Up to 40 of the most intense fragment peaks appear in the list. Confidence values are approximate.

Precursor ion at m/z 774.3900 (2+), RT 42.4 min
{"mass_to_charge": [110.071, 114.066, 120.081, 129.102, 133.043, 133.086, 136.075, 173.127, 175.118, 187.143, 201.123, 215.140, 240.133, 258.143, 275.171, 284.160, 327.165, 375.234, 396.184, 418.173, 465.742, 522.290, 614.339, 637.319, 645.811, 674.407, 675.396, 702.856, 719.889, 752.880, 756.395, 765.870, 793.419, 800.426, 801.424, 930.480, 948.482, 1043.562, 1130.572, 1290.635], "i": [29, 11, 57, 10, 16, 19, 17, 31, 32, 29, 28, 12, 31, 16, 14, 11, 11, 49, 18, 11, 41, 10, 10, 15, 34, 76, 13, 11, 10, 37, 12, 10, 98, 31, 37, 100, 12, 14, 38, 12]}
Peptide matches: {"[Carbamyl]-TLC[Carbamidomethyl]SLHGVFDLSR": "90%"}
Modifications: carbamylation on the N-terminus and carbamidomethylation on C3; Error: +6.0 ppm; Backbone bonds with an ion: 8 of 12; Source protein: Tenascin-X (TNXB, P22105); Species: Homo sapiens; Neutral mass: 1546.765 Da; Stretches of unproven order: T1-L2, G7-V8, F9-D10, L11-S12
Peak annotations:
* 110.071 = H immonium
* 120.081 = F immonium
* 133.043 = C(cam) immonium
* 173.127 = internal-SL-CO
* 175.118 = y1
* 201.123 = internal-SL
* 240.133 = b2-H2O
* 258.143 = b2
* 375.234 = y3
* 418.173 = b3
* 465.742 = y8^2
* 522.290 = y9^2
* 637.319 = y5
* 645.811 = y11^2
* 765.870 = precursor-NH3^2
* 793.419 = y7
* 930.480 = y8
* 1043.562 = y9
* 1290.635 = y11

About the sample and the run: The sample was obtained from Homo sapiens. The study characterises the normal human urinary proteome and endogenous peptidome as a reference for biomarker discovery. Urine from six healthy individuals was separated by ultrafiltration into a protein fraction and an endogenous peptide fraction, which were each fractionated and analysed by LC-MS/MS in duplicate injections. Conditions of this sample: material: urine; clinical group: healthy; extract: protein fraction (ultrafiltration retentate, digested); fraction: fraction 3-5; method: LC-MS/MS, Q Exactive. These are HCD spectra.